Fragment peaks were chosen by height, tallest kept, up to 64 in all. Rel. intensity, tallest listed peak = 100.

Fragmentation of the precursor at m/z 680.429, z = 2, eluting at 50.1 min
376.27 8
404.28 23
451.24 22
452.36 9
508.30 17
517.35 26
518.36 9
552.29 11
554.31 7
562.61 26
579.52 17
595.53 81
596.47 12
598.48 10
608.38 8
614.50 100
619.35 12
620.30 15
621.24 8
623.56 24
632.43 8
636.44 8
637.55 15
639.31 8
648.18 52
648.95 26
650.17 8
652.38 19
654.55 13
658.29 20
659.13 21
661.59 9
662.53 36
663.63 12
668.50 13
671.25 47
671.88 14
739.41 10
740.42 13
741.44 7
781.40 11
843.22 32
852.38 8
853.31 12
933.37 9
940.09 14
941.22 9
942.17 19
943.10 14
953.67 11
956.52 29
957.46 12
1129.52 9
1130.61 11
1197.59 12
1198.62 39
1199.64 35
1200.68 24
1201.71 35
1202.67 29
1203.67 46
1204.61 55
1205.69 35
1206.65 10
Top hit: [TMTpro]-VLYTAGK[TMTpro] - 0.90
PTMs: a TMTpro tag on the N-terminus and a TMTpro tag on K7
Formula: C51[13C]14H108N10[15N]4O16
Calculated mass: 1358.8419 Da
Intensity explained: 18%
Organism: Homo sapiens
Neutral mass: 1358.843 Da
Order not shown by the fragments: Y3-T4
Explained peaks:
mz,ion
376.27,a1+
404.28,b1+
451.24,y1+
452.36,y1+ isotope
508.30,y2+
517.35,b2+
518.36,b2+ isotope
652.38,a3+
671.25,p-H2O++
781.40,b4+
852.38,b5+
956.52,y6+
957.46,y6+ isotope

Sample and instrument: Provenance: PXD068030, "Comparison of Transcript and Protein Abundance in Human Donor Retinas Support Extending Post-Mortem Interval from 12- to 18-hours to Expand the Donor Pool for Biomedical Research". The biological material was derived from Homo sapiens. Experimental condition: material: retina (macular punch inferior to fovea); mixed in multiplex: post-mortem interval 12 h and 18 h, 7 donors; fraction: high pH fraction 33% acetonitrile. Digestion protease: trypsin. Spectra from Orbitrap Eclipse, fragmentation method CID. Fragment tolerance: 0.5 m/z.